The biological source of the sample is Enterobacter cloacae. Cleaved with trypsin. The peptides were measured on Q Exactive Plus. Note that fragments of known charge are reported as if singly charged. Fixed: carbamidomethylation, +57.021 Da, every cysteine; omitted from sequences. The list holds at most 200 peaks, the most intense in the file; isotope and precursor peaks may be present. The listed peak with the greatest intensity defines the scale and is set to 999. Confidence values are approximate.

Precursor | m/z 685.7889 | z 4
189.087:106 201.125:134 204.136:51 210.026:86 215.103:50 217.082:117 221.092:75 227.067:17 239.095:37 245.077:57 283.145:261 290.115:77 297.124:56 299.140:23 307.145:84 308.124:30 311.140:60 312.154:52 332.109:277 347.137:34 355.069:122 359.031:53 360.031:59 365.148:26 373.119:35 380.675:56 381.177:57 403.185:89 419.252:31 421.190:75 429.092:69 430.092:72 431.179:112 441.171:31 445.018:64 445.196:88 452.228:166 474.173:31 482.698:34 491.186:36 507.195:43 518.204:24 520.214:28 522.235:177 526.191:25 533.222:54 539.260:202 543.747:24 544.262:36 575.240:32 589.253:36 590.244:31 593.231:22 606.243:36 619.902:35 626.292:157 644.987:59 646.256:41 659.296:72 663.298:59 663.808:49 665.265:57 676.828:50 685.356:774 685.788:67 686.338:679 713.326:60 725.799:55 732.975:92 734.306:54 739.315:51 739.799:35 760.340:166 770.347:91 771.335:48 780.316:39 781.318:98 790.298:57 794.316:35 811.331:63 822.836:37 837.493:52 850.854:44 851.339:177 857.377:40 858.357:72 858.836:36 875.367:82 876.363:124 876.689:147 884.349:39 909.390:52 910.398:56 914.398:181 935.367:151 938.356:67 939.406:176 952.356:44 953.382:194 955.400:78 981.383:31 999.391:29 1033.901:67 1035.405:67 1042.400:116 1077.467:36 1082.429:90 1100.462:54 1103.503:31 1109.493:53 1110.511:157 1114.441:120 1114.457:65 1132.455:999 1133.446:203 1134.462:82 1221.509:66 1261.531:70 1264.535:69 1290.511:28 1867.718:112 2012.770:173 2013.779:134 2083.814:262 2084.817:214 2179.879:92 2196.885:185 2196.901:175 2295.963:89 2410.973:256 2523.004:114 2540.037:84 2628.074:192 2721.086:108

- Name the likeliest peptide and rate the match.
  * ISEDVIAHCHQCGTPCDTHTNCK - confident, 99%

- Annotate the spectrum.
  189.087 internal SE-CO, 201.125 b(2), 215.103 internal DV, 217.082 internal SE, 227.067 internal ED-H2O, 245.077 internal ED, 290.115 y(2)-NH3, 307.145 y(2), 312.154 b(3)-H2O, 332.109 internal SED, 373.119 internal PCD, 380.675 y(6) 2+, 421.190 y(3), 431.179 internal SEDV, 445.196 b(4), 518.204 y(8) 2+, 522.235 y(4), 544.262 b(5), 659.296 y(5), 685.788 parent 4+, 732.975 y(18) 3+, 760.340 y(6), 858.357 y(7)-NH3, 875.367 y(7), 876.363 y(22) 3+, 938.356 y(15) 2+, 1033.901 y(17)-NH3 2+, 1035.405 y(8), 1042.400 y(17) 2+, 1114.441 y(9)-H2O, 1132.455 y(9), 1261.531 y(21)-H2O 2+, 1290.511 y(11), 2012.770 y(16), 2013.779 y(16) isotope, 2083.814 y(17), 2084.817 y(17) isotope, 2179.879 y(18)-NH3, 2196.885 y(18), 2295.963 y(19), 2410.973 y(20), 2523.004 y(21)-NH3, 2540.037 y(21)

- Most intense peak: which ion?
  Identity of m/z 1132.455: y(9) - the last 9 residues (PCDTHTNCK), charge 1+.

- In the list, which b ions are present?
  b2, b4 and b5.